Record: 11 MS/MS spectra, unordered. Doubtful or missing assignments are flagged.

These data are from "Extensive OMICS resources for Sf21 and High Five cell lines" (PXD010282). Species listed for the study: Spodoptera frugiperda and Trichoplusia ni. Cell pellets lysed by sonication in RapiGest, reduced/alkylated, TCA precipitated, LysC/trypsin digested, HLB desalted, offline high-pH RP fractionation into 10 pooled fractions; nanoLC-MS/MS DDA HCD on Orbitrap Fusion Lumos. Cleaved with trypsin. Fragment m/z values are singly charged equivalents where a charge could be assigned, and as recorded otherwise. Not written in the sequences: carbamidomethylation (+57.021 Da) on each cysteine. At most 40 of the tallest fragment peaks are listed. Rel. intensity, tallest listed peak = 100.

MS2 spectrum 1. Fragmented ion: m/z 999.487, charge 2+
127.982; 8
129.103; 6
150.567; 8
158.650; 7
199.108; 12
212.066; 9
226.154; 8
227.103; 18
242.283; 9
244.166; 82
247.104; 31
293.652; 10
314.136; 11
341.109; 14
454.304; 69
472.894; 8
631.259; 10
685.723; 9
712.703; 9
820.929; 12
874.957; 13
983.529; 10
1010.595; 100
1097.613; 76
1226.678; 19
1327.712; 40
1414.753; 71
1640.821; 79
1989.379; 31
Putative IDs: {"N[Deamidated]GGQPESTESPTSGTLPLPK": "85%", "NGGQ[Deamidated]PESTESPTSGTLPLPK": "5%"}
Monoisotopic mass: 1996.9589 Da | Backbone bonds with an ion: 8 of 19 | Stretches of unproven order: N1-Q4, P5-E6, P11-L16, P17-L18, P19-K20
Peak assignments (top candidate):
129.103,y1-H2O+
199.108,internal PT
212.066,b3-H2O+
226.154,y2-H2O+
227.103,internal PE
244.166,y2+
314.136,internal PES
341.109,b4-NH3+
454.304,y4+
631.259,internal PESTES
820.929,y16++
1010.595,y10+
1097.613,y11+
1226.678,y12+
1327.712,y13+
1414.753,y14+
1640.821,y16+

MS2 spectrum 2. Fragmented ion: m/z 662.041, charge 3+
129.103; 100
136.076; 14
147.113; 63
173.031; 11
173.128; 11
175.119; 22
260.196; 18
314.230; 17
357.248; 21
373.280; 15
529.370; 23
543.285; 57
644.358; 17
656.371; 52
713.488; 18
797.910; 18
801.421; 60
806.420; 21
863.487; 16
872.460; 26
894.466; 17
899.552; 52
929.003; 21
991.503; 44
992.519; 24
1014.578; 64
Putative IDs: {"KLEQQTNKN[Deamidated]GELAGVLIK": "90%"}
Monoisotopic mass: 1983.1001 Da | Backbone bonds with an ion: 7 of 17 | Stretches of unproven order: K1-K8, G10-E11, L12-A13, G14-V15
Peak assignments:
129.103,y1-H2O+
147.113,y1+
260.196,y2+
357.248,y7++
373.280,y3+
529.370,y5+
543.285,b9++
656.371,parent-NH3+++
713.488,y7+
797.910,b15-NH3++
806.420,b15++
899.552,y9+
1014.578,y10+

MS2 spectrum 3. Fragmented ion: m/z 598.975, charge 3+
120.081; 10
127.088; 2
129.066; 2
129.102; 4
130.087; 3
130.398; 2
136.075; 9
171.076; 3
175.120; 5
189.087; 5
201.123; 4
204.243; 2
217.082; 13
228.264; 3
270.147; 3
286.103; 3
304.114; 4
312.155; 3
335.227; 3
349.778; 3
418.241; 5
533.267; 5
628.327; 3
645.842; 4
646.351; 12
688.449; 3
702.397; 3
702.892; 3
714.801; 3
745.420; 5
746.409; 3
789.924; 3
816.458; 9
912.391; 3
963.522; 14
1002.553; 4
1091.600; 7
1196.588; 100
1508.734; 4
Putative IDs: {"TDSSLAQQFAIVDKDR via the M+1 peak": "98%"}
Monoisotopic mass: 1792.8955 Da | Backbone bonds with an ion: 11 of 15 | Stretches of unproven order: T1-D2, A6-Q7, I11-V12, K14-D15
Peak assignments:
120.081,imm(F)
175.120,y1+
189.087,a2+
217.082,b2+
286.103,b3-H2O+
304.114,b3+
418.241,y3+
533.267,y4+
645.842,y11++
702.397,y12++
745.420,y6+
816.458,y7+
963.522,y8+
1091.600,y9+

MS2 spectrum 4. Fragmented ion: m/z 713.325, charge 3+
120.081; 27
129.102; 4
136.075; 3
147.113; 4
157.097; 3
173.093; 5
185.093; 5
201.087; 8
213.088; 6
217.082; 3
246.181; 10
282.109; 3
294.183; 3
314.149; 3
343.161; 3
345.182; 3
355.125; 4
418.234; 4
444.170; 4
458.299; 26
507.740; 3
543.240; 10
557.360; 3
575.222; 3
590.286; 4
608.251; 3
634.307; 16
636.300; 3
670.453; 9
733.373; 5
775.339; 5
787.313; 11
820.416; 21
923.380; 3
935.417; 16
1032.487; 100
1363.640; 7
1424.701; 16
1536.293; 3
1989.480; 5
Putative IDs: {"AEQDVMTPSFPDSVSEGDVK": "99%"}
Monoisotopic mass: 2136.9521 Da | Backbone bonds with an ion: 13 of 19 | Stretches of unproven order: A1-E2, Q3-D4, M6-T7, P8-S9, S15-E16, G17-D18
Peak assignments:
120.081,imm(F)
129.102,y1-H2O+
147.113,y1+
157.097,internal PS-CO
173.093,a2+
185.093,internal PS
201.087,b2+
213.088,internal PD
217.082,internal SE
246.181,y2+
343.161,internal QDV
418.234,y4+
444.170,b4+
507.740,y10-H2O++
543.240,b5+
590.286,y11++
634.307,y6+
733.373,y7+
775.339,b7+
820.416,y8+
935.417,y9+
1032.487,y10+
1363.640,y13+

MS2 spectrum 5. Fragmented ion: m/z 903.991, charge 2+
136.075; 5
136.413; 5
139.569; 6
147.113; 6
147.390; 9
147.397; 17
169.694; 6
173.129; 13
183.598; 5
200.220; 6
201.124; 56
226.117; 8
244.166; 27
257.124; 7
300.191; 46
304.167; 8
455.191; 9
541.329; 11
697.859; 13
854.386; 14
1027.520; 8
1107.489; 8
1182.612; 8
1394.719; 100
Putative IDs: {"TVVLPN[Deamidated]GVYNHAPVTPK": "35%", "TVVLPNGVYN[Deamidated]HAPVTPK": "30%", "none of these": "35%"}
Peak assignments (top candidate):
136.075,imm(Y)
147.113,y1+
173.129,a2+
201.124,b2+
244.166,y2+
300.191,b3+
541.329,y5+
697.859,y13++
1182.612,y11+
1394.719,y13+

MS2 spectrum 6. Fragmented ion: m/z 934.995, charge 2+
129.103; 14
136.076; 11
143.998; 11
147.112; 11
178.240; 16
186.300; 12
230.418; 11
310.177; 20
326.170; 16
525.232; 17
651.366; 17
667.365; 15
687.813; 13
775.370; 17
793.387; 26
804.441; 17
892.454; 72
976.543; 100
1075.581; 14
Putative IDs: {"EGLQDIHVPVEIEVYK via the M+1 peak": "90%"}
Monoisotopic mass: 1866.9727 Da | Backbone bonds with an ion: 5 of 15 | Stretches of unproven order: E1-H7, P9-E11, I12-V14
Peak assignments:
129.103,y1-H2O+
136.076,imm(Y)
147.112,y1+
310.177,y2+
326.170,internal PVE
525.232,b5-H2O+
651.366,y5+
667.365,internal PVEIEV
775.370,b7-H2O+
793.387,b7+
892.454,b8+
976.543,y8+

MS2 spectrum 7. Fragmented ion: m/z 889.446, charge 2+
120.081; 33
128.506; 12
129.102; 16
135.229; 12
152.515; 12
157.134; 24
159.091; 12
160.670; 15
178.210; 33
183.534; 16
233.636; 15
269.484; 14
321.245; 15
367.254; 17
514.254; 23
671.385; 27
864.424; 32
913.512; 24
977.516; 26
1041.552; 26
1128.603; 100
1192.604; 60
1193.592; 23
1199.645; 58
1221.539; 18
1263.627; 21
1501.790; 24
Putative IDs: {"AIEEAASQIEGM[Oxidation]LAATR via the M+1 peak": "85%", "none of these": "15%"}
Monoisotopic mass: 1775.8724 Da | Backbone bonds with an ion: 4 of 16 | Stretches of unproven order: A1-A5, S7-Q8, E10-R17
Peak assignments:
157.134,a2+
514.254,b5+
671.385,y7-CH4SO+
864.424,y8+
913.512,y9-CH4SO+
977.516,y9+
1128.603,y11-CH4SO+
1192.604,y11+
1199.645,y12-CH4SO+
1263.627,y12+

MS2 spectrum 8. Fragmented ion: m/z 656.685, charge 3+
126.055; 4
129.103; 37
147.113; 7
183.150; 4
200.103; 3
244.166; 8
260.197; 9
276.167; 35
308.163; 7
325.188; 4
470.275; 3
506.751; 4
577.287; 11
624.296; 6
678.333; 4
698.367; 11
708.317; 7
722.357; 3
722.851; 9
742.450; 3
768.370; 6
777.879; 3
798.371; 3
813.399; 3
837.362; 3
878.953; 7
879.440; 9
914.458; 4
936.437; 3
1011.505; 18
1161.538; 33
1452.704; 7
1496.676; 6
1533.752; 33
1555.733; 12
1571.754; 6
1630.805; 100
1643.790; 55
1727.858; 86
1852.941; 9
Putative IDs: {"KVLVETAQSPSEPEVEPK via the M+1 peak": "65%", "none of these": "35%"}
Peak assignments:
129.103,y1-H2O+
147.113,y1+
244.166,y2+
698.367,y6+
914.458,y8+
1011.505,y9+

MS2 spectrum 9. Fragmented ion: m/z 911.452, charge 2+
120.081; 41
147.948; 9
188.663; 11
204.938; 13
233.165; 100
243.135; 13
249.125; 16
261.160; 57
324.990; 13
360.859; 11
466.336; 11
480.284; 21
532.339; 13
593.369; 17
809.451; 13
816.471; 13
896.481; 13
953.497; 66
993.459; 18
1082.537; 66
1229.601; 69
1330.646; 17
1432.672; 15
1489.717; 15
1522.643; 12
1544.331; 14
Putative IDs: {"FLETTFEGSSELSVFK via the M+1 peak": "99%"}
Monoisotopic mass: 1819.8880 Da | Backbone bonds with an ion: 9 of 15 | Stretches of unproven order: F1-L2, E3-T4, S10-E11, S13-K16
Peak assignments:
120.081,imm(F)
233.165,a2+
243.135,internal LE
249.125,internal TF
261.160,b2+
480.284,y4+
593.369,y5+
809.451,y7+
896.481,y8+
953.497,y9+
1082.537,y10+
1229.601,y11+
1330.646,y12+

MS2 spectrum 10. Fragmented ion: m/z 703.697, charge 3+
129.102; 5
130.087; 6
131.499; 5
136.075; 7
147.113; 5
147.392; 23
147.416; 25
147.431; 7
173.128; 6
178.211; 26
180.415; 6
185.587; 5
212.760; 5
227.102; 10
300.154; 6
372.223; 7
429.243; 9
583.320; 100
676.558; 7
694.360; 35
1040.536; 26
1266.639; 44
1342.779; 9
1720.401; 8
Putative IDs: {"EGLVNNLTPESLEQPGGPQK via the M+2 peak": "90%"}
Monoisotopic mass: 2106.0593 Da | Backbone bonds with an ion: 7 of 19 | Stretches of unproven order: E1-L3, V4-T8, P9-E10, S11-Q14, P15-G16, P18-Q19
Peak assignments:
129.102,y1-H2O+
130.087,y1-NH3+
147.113,y1+
227.102,internal PE
300.154,b3+
372.223,y3+
429.243,y4+
583.320,y6+
1040.536,y10+
1266.639,y12+

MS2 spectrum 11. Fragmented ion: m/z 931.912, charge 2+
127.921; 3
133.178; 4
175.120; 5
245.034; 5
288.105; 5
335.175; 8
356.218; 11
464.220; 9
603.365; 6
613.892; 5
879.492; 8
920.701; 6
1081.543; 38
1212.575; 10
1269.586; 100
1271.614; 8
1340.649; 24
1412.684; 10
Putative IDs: {"SSEM[Oxidation]AAGMSDFEIMLAR via the M+1 peak": "90%"}
Monoisotopic mass: 1860.8056 Da | Backbone bonds with an ion: 7 of 16 | Stretches of unproven order: S1-A5, S9-D10, F11-E12, I13-A16
Peak assignments:
175.120,y1+
603.365,y5+
879.492,y7+
1081.543,y9+
1212.575,y10+
1269.586,y11+
1340.649,y12+